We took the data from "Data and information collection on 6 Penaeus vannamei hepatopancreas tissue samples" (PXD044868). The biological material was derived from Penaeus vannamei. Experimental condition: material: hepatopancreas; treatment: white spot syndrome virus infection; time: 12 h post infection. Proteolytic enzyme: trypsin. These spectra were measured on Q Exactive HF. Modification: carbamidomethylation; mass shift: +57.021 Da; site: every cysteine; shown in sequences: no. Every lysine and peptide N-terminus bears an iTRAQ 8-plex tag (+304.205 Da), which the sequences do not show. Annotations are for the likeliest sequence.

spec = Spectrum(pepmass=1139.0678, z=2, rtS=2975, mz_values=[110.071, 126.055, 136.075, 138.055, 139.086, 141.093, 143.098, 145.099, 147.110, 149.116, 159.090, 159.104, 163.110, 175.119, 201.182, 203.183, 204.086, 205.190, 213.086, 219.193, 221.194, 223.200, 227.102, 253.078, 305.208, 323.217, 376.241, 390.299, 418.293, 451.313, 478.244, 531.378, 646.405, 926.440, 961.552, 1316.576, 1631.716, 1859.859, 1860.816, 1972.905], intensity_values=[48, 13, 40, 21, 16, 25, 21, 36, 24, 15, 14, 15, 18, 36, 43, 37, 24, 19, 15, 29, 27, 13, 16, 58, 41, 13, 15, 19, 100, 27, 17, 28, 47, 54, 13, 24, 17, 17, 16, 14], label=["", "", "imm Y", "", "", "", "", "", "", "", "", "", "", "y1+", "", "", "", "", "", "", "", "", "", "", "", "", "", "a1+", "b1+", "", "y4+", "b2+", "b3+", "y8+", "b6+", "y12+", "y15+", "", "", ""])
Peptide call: IIDLSDSSTDGVYEATMR
Match confidence: probable
Molecular formula: C89[13C]7H157N24[15N]O36S; Mass error: +2.7 ppm; Bonds covered: 7 of 17; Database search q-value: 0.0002; Protein: phosphorylase kinase (C7M84_012576, A0A3R7M7J0); Position in protein: 53-70; Precursor neutral mass: 2276.121 Da